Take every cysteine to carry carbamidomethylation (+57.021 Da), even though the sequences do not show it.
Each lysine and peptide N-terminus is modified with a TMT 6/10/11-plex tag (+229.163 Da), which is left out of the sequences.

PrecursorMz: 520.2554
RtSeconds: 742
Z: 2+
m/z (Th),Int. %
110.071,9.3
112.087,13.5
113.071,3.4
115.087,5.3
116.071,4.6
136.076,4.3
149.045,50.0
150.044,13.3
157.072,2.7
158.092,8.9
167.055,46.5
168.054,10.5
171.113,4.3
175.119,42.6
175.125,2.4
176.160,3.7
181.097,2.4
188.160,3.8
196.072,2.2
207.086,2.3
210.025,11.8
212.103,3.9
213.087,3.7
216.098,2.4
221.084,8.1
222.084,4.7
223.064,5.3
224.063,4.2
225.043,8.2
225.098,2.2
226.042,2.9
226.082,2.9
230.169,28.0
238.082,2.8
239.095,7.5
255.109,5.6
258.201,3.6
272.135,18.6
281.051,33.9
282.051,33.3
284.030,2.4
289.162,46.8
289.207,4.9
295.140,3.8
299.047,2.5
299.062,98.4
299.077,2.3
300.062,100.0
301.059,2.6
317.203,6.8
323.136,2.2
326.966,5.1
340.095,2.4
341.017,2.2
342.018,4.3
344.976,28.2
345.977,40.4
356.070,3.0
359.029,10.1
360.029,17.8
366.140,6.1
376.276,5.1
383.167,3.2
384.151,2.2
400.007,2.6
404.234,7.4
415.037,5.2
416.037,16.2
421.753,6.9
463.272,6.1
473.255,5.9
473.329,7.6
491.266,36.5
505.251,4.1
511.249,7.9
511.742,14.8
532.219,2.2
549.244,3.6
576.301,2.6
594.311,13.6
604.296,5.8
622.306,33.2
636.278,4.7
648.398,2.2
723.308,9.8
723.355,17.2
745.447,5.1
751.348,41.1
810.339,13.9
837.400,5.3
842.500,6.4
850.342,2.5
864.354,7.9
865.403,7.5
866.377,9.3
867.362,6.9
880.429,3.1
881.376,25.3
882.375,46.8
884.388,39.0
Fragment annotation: 175.119 y1 +R, 289.162 y2 +N, 549.244 y4 +ME, 636.278 y5 +S, 723.308 y6 +S, 317.203 b1 +S, 404.234 b2 +S, 491.266 b3 +S, 622.306 b4 +M, 751.348 b5 +E, 158.092 y1-NH3, 272.135 y2-NH3, 532.219 y4-NH3, 473.255 b3-H2O, 604.296 b4-H2O, 289.207 a1, 463.272 a3, 594.311 a4, 723.355 a5, 511.249 parent-H2O++, 511.742 parent-NH3++, 112.087 imm R-NH3, 230.169 intact tag
Plausible peptides:
* SSSMENR (99%)
Mods: only the fixed ones
Molecular formula: C37[13C]4H71N12[15N]O16S
Bonds covered: 6 of 6
Taxon: Mus musculus
Precursor neutral mass: 1038.496 Da
Order not shown by the fragments: none

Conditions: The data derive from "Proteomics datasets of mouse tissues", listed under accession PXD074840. Biological source: Mus musculus. Sample details: strain: C57BL/6N; sex: male and female mixed in TMT set. Digest: trypsin. The fragmentation method was HCD, and the measurements were made on Orbitrap Exploris 240.